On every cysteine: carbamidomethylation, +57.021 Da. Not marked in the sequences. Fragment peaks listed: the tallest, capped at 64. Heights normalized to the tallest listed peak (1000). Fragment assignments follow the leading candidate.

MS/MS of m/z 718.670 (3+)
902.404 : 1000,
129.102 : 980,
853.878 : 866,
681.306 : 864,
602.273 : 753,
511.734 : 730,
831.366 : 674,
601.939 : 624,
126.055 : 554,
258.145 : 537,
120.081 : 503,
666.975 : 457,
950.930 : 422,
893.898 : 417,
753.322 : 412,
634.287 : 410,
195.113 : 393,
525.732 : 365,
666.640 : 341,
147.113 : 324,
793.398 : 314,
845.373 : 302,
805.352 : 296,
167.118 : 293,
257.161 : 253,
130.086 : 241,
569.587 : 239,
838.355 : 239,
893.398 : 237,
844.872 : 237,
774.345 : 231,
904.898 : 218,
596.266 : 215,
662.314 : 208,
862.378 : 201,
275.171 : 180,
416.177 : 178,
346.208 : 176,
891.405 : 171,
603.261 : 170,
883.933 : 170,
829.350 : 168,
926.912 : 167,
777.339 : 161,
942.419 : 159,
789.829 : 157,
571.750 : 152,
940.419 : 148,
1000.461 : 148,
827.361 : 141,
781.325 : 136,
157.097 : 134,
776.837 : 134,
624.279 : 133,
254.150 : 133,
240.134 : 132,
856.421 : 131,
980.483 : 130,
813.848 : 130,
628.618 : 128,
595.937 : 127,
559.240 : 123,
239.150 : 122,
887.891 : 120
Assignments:
- y1, 147.113
- y2, 275.171
- y3, 346.208
- y6, 793.398
- y13²⁺, 776.837
- y14²⁺, 805.352
- y15²⁺, 853.878
- y16²⁺, 902.404
- y17²⁺, 950.930
- y17³⁺, 634.287
- y18³⁺, 666.640
- b2, 157.097
- b3, 254.150
- y1-NH3, 130.086
- y2-H2O, 257.161
- y2-NH3, 258.145
- y7-NH3, 891.405
- y15-H2O²⁺, 844.872
- y16-H2O²⁺, 893.398
- y16-NH3²⁺, 893.898
- y17-NH3²⁺, 942.419
- a2, 129.102
- imm(F), 120.081
- y18³⁺ isotope, 666.975
- y13²⁺ isotope, 777.339
- y15-H2O²⁺ isotope, 845.373
Match: GVPPPPGPPSEPVDWNFAQK with a calcium ion in place of two protons (+37.947 Da) (unlocalised) (prob. 0.90)
Source protein: Kinesin-like protein KIF1C (KIF1C, O43896)
Position in protein: 610-629
Neutral mass: 2152.988 Da

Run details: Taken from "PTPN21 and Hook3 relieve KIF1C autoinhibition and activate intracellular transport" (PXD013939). Taxonomy: Homo sapiens. Conditions of this sample: material: purified recombinant KIF1C-GFP with PTPN21 FERM domain; treatment: PTPN21 FERM domain; salt: 150 mM NaCl. Enzymatic digestion was performed using trypsin. The instrument in this experiment was Orbitrap Fusion.